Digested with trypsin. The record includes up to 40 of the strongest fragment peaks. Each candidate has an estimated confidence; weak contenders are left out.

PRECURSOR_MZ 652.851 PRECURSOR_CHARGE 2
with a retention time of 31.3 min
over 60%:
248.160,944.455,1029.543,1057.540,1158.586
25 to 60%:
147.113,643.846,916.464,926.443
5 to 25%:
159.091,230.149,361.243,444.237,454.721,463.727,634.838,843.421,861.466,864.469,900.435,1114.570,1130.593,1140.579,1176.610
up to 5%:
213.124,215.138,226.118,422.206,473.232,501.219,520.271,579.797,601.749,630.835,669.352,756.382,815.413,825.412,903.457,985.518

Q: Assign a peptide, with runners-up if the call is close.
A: WTRPQSSTLTK
Estimated probability: 99%
Alternative assignments: none found

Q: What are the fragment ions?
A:
147.113: y1
248.160: y2
361.243: y3
861.466: y8
444.237: b3
669.352: b5
756.382: b6
422.206: b7²⁺
944.455: b8
1057.540: b9
1158.586: b10
579.797: b10²⁺
230.149: y2-H2O
926.443: b8-H2O
463.727: b8-H2O²⁺
520.271: b9-H2O²⁺
1140.579: b10-H2O
916.464: a8
1029.543: a9
1130.593: a10
643.846: precursor-H2O²⁺
215.138: TL internal
226.118: PQ internal
159.091: imm. W

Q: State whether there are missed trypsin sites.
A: There are none.

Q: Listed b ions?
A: b3, b5, b6, b7, b8, b9 and b10.